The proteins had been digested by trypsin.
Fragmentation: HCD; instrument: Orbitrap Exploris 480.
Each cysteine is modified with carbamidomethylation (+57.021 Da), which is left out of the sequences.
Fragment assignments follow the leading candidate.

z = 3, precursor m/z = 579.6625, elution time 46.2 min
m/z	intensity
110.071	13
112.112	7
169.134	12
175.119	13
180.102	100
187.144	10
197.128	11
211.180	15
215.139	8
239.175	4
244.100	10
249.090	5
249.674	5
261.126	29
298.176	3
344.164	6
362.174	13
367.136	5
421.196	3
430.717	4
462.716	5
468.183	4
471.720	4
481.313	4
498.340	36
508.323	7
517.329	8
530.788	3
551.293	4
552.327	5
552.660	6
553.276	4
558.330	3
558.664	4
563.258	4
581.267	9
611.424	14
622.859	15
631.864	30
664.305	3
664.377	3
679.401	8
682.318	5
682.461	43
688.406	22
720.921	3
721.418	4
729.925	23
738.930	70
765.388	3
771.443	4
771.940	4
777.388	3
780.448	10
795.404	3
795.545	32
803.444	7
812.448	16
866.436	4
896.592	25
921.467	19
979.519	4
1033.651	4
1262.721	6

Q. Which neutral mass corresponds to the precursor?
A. 1735.966 Da = 3 × (m/z − 1.00728).

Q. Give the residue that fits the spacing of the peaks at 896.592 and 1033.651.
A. The distance between the peaks is 137.059, which fits the residue mass of histidine (H), 137.059.

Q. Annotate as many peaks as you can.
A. 175.119 -> y1, 498.340 -> y4, 249.674 -> y4++, 611.424 -> y5, 682.461 -> y6, 795.545 -> y7, 896.592 -> y8, 1033.651 -> y9, 517.329 -> y9++, 1262.721 -> y12, 631.864 -> y12++, 688.406 -> y13++, 738.930 -> y14++, 812.448 -> y15++, 261.126 -> b2, 362.174 -> b3, 421.196 -> b8++, 471.720 -> b9++, 481.313 -> y4-NH3, 508.323 -> y9-H2O++, 622.859 -> y12-H2O++, 679.401 -> y13-H2O++, 729.925 -> y14-H2O++, 780.448 -> y15-CH4SO++, 803.444 -> y15-H2O++, 197.128 -> b2-CH4SO, 298.176 -> b3-CH4SO, 344.164 -> b3-H2O, 777.388 -> b8-CH4SO, 462.716 -> b9-H2O++, 558.330 -> prec-CH4SO+++, 187.144 -> internal TL-CO, 215.139 -> internal TL, 249.090 -> internal M(ox)T, 367.136 -> internal GGDH, 110.071 -> H immonium, 558.664 -> prec-CH4SO+++ M+1

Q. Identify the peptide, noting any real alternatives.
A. LM(ox)TLGGDHTIALPLLR
ID confidence: 0.99
Next best: n/a

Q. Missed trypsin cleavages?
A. No.

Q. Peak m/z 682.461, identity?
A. Assignment for m/z 682.461: y6, i.e. the last 6 residues (ALPLLR), charge 1+.